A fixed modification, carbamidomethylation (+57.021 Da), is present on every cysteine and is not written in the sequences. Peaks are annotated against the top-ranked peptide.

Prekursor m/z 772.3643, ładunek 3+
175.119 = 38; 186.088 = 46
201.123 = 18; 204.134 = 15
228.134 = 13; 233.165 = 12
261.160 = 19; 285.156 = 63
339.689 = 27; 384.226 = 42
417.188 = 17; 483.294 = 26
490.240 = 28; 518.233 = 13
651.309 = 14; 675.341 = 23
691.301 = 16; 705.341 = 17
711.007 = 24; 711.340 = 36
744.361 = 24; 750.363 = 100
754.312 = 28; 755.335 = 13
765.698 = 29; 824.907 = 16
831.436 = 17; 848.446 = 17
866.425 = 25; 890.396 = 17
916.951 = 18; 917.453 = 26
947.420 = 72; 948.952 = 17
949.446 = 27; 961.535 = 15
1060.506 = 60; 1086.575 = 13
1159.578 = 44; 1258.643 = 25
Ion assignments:
y1 175.119
y7++ 490.240
y5++ 339.689
b4-H2O 417.188
y14++ 824.907
b5-H2O 518.233
Suggested sequence: Q[Deamidated]APHTMAAVIAEDWDRPYSR
Estimated confidence: 50%
Next best: QAPHTMAAVIAEDWDRPYSR isolated at M+1, 5%; another sequence or form, 45%

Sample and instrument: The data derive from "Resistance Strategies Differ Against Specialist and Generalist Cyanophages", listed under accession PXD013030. Sample details: organism: Synechococcus; treatment: cyanophage infection. The digest was prepared with trypsin. The measurements used Q Exactive as the mass spectrometer and HCD for fragmentation.